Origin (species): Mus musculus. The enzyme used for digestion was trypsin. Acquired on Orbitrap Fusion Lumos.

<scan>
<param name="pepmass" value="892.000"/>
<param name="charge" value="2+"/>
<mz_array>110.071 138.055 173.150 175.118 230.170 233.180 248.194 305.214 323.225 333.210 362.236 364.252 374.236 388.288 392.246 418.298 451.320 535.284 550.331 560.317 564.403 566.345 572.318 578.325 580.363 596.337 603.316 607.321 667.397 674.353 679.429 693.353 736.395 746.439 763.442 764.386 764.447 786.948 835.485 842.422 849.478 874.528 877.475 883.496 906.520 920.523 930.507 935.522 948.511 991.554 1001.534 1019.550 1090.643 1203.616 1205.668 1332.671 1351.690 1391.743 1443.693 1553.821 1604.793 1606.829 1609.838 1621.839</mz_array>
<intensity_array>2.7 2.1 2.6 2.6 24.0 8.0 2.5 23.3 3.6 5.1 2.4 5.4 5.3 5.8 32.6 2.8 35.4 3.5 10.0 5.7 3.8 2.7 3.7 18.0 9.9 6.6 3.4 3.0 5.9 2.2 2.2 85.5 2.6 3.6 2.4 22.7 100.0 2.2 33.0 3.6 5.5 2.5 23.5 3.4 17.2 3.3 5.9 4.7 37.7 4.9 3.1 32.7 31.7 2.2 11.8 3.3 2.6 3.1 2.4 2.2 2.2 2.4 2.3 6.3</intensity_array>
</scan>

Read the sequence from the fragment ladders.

Precursor m/z 892.000 at 2+ works out to 1781.985 Da neutral mass.

In the y series, reading runs from the C-terminus and begins at water plus a proton (19.018):
y1 451.320: +432.302 = K(+304.21)
y2 580.363: +129.043 = E
y3 667.397: +87.034 = S
y4 764.447: +97.050 = P
y5 835.485: +71.038 = A
y6 906.520: +71.035 = A
y8 1090.643: +184.123 = perhaps A + L/I (order unknown)
y9 1205.668: +115.025 = possibly D
y10 1391.743: +186.075 = W
Gap between the last y ion and the whole peptide (MH+): 391.25 = S with the terminal +304.21

The b series is read from the N-terminus and starts from a proton (1.007):
b1 392.246: +391.239 = S with the terminal +304.21
b2 578.325: +186.079 = W
b3 693.353: +115.028 = possibly D
b4 764.386: +71.033 = A
b5 877.475: +113.089 = L/I
b6 948.511: +71.036 = A
b7 1019.550: +71.039 = A
b? 1332.671: +313.121 = an unread stretch
Going from the last b ion to the whole peptide (MH+ minus water): 432.31 = K(+304.21)

Result: [+304.2071]-SW(115.028 Da)ALAAPSEK[+304.2071], incomplete where a mass is shown. Any L could be I.

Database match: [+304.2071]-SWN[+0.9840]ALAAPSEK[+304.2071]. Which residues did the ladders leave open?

Gap 115.028 -> N[+0.9840] (115.027)
Whole peptide: calculated 1781.981 Da, measured 1781.985.

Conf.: very strong, 99%
Peak identities: 451.320 = y(1) | 580.363 = y(2) | 667.397 = y(3) | 764.447 = y(4) | 835.485 = y(5) | 906.520 = y(6) | 1090.643 = y(8) | 1205.668 = y(9) | 1391.743 = y(10) | 392.246 = b(1) | 578.325 = b(2) | 693.353 = b(3) | 764.386 = b(4) | 877.475 = b(5) | 948.511 = b(6) | 1019.550 = b(7) | 1332.671 = b(10) | 746.439 = y(4)-H2O | 560.317 = b(2)-H2O | 930.507 = b(6)-H2O | 1001.534 = b(7)-H2O | 364.252 = a(1) | 550.331 = a(2) | 736.395 = a(4) | 849.478 = a(5) | 991.554 = a(7) | 305.214 = whole tag